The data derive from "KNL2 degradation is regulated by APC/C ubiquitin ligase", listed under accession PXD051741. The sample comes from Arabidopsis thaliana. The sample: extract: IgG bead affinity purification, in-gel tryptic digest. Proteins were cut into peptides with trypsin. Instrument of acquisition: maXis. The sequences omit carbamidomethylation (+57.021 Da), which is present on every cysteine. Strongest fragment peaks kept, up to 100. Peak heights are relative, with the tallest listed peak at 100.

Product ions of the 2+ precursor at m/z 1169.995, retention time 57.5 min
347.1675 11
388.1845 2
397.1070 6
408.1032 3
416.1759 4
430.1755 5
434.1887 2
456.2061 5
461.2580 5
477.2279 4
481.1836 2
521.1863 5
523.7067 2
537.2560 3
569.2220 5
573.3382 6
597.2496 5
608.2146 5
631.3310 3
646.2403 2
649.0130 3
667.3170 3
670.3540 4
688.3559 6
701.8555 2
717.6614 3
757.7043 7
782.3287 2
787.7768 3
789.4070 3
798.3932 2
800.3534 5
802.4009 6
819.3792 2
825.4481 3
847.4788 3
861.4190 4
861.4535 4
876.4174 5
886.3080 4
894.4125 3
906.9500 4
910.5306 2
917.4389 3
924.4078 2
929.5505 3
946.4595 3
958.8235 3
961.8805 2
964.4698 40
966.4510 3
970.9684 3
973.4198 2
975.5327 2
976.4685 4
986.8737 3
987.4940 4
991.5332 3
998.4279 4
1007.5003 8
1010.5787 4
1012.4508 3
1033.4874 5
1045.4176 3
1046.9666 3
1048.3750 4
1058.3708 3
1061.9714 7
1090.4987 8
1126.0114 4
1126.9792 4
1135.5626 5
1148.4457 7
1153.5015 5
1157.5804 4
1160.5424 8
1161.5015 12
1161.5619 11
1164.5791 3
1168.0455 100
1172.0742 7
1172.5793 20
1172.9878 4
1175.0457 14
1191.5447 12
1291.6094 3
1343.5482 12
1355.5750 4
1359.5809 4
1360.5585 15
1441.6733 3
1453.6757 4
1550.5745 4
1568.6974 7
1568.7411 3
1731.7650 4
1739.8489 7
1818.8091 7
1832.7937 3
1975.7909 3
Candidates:
  SCCLSYDYVTDDATDLLGDR, confident, 99%
Chemical formula: C96H147N25O39S2; Intensity explained: 17%; Cleavages seen: 11 of 19; Order taken from the database: S1-C3, Y8-V9, D11-A13, G18-R20
Identified fragments: y_3 = 347.1675 | y_5 = 573.3382 | y_6 = 688.3559 | y_7 = 789.4070 | y_10 = 1090.4987 | y_11 = 1191.5447 | y_13 = 1453.6757 | y_14 = 1568.6974 | y_15 = 1731.7650 | y_16 = 1818.8091 | y_17²⁺ = 966.4510 | b_3 = 408.1032 | b_4 = 521.1863 | b_5 = 608.2146 | b_7 = 886.3080 | b_9 = 1148.4457 | b_13 = 1550.5745 | y_6-H2O = 670.3540